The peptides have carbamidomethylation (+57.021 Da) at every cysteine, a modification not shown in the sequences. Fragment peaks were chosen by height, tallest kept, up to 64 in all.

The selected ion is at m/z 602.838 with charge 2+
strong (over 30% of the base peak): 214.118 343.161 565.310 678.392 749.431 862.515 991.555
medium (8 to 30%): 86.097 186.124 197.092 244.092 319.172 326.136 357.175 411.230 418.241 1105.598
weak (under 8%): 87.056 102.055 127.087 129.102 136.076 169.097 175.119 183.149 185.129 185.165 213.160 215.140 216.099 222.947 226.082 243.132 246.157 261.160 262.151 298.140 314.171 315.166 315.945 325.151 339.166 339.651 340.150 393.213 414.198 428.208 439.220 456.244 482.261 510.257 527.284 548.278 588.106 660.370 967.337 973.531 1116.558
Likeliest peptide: VNELALFVGSR - 0.99
Calculated monoisotopic mass: 1203.6612 Da
Cleavages seen: 10 of 10
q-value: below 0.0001
Precursor neutral mass: 1203.661 Da
Order not shown by the fragments: none
Peak identities:
175.119,y1
262.151,y2
319.172,y3
418.241,y4
565.310,y5
678.392,y6
749.431,y7
862.515,y8
991.555,y9
1105.598,y10
214.118,b2
343.161,b3
456.244,b4
527.284,b5
548.278,y5-NH3
197.092,b2-NH3
325.151,b3-H2O
326.136,b3-NH3
439.220,b4-NH3
510.257,b5-NH3
186.124,a2
315.166,a3
185.129,internal-LA
215.140,internal-EL-CO
216.099,internal-NE-CO
226.082,internal-NE-H2O
243.132,internal-EL
244.092,internal-NE
261.160,internal-LF
314.171,internal-ELA
339.166,internal-NEL-H2O
357.175,internal-NEL
86.097,imm L/I
87.056,imm N
102.055,imm E

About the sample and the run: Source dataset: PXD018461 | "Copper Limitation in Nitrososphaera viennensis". The sample under study is from Nitrososphaera viennensis EN76. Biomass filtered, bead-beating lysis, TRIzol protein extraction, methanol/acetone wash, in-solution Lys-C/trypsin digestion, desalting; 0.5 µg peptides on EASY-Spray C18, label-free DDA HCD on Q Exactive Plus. The sample: strain: EN76; material: cells; treatment: copper limitation (TETA chelator); time: 13 days; extract: TRIzol protein extract. The enzyme used for digestion was trypsin. Instrument = Q Exactive Plus. Multiply charged fragments may be listed at their singly charged m/z, since the data were charge-deconvoluted.